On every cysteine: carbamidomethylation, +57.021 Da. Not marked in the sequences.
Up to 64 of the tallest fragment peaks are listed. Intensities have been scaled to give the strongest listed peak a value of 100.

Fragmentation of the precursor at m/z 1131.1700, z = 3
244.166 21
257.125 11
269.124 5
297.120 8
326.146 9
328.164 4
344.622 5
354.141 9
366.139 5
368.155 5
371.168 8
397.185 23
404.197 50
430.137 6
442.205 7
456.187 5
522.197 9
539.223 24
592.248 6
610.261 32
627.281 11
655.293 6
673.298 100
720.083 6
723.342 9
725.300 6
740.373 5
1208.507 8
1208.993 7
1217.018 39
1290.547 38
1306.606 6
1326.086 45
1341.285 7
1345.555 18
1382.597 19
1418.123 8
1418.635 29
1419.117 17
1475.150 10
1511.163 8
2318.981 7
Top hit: GGGQAANALAFGNSWQEETRPGCGATEPGDCPK isolated at M+1
How sure: 90%
Modifications: only the fixed ones
Monoisotopic mass: 3389.4790 Da
Intensity explained: 71%
Backbone bonds with an ion: 11 of 32
Source protein: IgGFc-binding protein (FCGBP, Q9Y6R7)
Organism: Homo sapiens
Precursor neutral mass: 3390.488 Da (M+1 peak)
Identified fragments:
| m/z | ion |
|---|---|
| 244.166 | y2+ |
| 257.125 | int GQA |
| 328.164 | int GQAA |
| 354.141 | b5-NH3+ |
| 371.168 | b5+ |
| 404.197 | y3+ |
| 430.137 | int PGDC |
| 442.205 | b6+ |
| 539.223 | b7-NH3+ |
| 610.261 | b8-NH3+ |
| 627.281 | b8+ |
| 655.293 | y6-H2O+ |
| 673.298 | y6+ |
| 723.342 | b9-NH3+ |
| 740.373 | b9+ |
| 1208.507 | y22-NH3++ |
| 1217.018 | y22++ |
| 1290.547 | y23++ |
| 1345.555 | y13+ |
| 1382.597 | y25++ |
| 1418.123 | y26++ |
| 1418.635 | y26++ 13C |
| 1475.150 | y27++ |

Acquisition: The biological material was derived from Homo sapiens. Protease: trypsin. Fragmentation | HCD.